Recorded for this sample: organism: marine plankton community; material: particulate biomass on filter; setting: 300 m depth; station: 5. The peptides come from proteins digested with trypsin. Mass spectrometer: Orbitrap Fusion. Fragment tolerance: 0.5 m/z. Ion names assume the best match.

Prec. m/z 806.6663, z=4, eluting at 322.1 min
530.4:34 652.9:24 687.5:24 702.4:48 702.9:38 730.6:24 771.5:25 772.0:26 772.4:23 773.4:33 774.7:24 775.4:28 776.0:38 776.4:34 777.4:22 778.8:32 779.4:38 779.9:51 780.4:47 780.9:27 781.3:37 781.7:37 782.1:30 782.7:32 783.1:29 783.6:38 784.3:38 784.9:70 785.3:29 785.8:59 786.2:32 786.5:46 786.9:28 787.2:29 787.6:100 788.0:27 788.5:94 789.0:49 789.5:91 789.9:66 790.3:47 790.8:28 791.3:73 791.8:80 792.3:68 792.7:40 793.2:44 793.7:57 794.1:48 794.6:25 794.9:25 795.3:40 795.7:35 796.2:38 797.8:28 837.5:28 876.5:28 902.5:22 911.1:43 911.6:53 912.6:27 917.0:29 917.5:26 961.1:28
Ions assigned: 530.4 [y4+]; 730.6 [y6+ +SL]; 787.6 [y7+ +G]; 687.5 [y15++]; 780.4 [y17++ +SV]; 837.5 [y18++ +N]; 911.1 [y19++ +F]; 876.5 [b16++]
Proposed peptide: LADQC[Carbamidomethyl]TGLQGFLVFNSVGGGTGSGLGSLLLER (prob. 60%)